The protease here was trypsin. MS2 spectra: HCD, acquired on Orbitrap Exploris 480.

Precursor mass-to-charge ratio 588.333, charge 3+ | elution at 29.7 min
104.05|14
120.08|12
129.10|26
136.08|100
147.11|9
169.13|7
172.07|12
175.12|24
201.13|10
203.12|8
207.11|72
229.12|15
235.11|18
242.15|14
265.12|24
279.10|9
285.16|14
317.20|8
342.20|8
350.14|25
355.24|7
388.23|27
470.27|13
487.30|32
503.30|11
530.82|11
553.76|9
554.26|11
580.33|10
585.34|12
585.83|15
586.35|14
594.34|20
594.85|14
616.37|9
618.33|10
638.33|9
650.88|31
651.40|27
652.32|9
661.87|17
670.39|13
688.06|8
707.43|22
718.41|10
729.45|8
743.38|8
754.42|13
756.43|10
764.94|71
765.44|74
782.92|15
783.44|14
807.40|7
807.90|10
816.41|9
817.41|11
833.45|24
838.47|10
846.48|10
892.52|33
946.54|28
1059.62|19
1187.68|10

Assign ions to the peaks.
136.08 is imm Y; 175.12 is y1; 201.13 is int. IS; 207.11 is a2; 229.12 is int. DL; 235.11 is b2; 242.15 is int. LQ; 279.10 is int. YD; 342.20 is int. DLL; 350.14 is b3; 355.24 is int. LLQ; 470.27 is int. DLLQ; 503.30 is y4; 585.34 is y10-H2O++; 585.83 is y10-NH3++; 594.34 is y10++; 618.33 is y5; 650.88 is y11++; 707.43 is y12++; 756.43 is y13-NH3++; 764.94 is y13++; 765.44 is y13++ isotope; 833.45 is y7; 846.48 is y14++; 946.54 is y8; 1059.62 is y9; 1187.68 is y10

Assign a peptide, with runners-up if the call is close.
{"AYDLLQIISKDEKAR": "99%"}

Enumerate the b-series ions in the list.
b2 and b3.

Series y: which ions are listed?
y1, y4, y5, y7, y8, y9, y10, y11, y12, y13 and y14.